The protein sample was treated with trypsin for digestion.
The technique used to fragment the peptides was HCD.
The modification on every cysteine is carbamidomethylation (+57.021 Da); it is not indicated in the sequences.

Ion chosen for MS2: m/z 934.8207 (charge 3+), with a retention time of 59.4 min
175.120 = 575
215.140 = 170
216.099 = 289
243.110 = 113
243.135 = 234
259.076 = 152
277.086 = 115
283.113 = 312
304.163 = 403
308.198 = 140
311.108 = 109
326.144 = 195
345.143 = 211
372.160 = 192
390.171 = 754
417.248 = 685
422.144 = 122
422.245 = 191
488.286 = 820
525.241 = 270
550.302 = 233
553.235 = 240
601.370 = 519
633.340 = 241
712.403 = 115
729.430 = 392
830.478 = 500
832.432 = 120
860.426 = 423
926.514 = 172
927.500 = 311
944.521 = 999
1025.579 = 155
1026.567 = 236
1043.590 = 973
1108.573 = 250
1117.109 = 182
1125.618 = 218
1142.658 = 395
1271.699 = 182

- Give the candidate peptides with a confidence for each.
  {"LEM[Oxidation]YPPLNQTLSQEVVNTQLALER": "confident, 99%"}

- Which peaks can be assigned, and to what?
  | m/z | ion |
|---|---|
| 175.120 | y1 |
| 304.163 | y2 |
| 417.248 | y3 |
| 488.286 | y4 |
| 601.370 | y5 |
| 729.430 | y6 |
| 830.478 | y7 |
| 944.521 | y8 |
| 1043.590 | y9 |
| 1142.658 | y10 |
| 1271.699 | y11 |
| 1125.618 | y20²⁺ |
| 243.135 | b2 |
| 390.171 | b3 |
| 553.235 | b4 |
| 860.426 | b7 |
| 712.403 | y6-NH3 |
| 926.514 | y8-H2O |
| 927.500 | y8-NH3 |
| 1025.579 | y9-H2O |
| 1026.567 | y9-NH3 |
| 1117.109 | y20-NH3²⁺ |
| 372.160 | b3-H2O |
| 215.140 | a2 |
| 525.241 | a4 |
| 832.432 | a7 |
| 216.099 | internal-SQ |
| 243.110 | internal-NQ |
| 259.076 | internal-EM[Oxidation]-H2O |
| 277.086 | internal-EM[Oxidation] |
| 283.113 | internal-M[Oxidation]Y-CO |
| 308.198 | internal-PPL |
| 311.108 | internal-M[Oxidation]Y |
| 345.143 | internal-SQE |
| 422.245 | internal-PPLN |
| 550.302 | internal-PPLNQ |

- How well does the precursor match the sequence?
  Calc. m/z 934.8163, error +4.8 ppm.